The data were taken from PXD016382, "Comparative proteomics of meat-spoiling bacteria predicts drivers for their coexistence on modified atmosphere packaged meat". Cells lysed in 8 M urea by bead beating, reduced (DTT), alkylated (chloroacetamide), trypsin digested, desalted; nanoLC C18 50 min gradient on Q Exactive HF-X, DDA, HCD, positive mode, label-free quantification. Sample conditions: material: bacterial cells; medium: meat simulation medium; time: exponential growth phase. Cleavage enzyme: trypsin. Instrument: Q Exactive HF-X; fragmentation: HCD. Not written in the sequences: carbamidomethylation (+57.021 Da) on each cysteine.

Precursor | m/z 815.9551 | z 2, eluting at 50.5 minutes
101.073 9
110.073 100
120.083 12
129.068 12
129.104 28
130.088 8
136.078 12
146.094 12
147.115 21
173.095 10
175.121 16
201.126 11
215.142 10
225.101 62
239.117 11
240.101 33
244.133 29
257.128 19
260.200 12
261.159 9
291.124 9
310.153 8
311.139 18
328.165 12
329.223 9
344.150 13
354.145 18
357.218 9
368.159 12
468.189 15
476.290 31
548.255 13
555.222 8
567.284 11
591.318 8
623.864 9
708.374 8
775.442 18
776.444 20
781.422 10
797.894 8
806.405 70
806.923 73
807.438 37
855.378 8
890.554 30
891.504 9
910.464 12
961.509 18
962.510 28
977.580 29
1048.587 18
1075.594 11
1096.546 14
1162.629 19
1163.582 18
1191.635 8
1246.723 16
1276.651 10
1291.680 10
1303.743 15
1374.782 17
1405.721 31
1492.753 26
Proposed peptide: QQAGPTASPSGLYLLK [90%]
Modified residues: none | Elemental formula: C73H119N19O23 | Theoretical neutral mass: 1629.8726 Da | Precursor mass error: +14.1 ppm | Cleavages seen: 7 of 15 | Protein: tRNA pseudouridine synthase A (truA, A0AAW9JSE9) | Residues: 231-246 | Observed mass: 1629.896 Da
Identified fragments: 101.07 -> a1 | 129.10 -> y1-H2O | 130.09 -> y1-NH3 | 136.08 -> imm. Y | 147.12 -> y1 | 239.12 -> b2-H2O | 240.10 -> b2-NH3 | 257.13 -> b2 | 260.20 -> y2 | 310.15 -> b3-H2O | 311.14 -> b3-NH3 | 328.17 -> b3 | 368.16 -> b4-NH3 | 623.86 -> y12^2 | 807.44 -> parent-NH3^2 | 890.55 -> y8 | 977.58 -> y9 | 1246.72 -> y12 | 1303.74 -> y13 | 1374.78 -> y14
Probable co-eluting peptide: HSNESIADAIDSTLR (2+, m/z 814.91): 175.12 -> y1 | 225.10 -> b2 | 468.19 -> b4 | 476.29 -> y4 | 555.22 -> b5 | 591.32 -> y5 | 775.44 -> y7 | 961.51 -> y9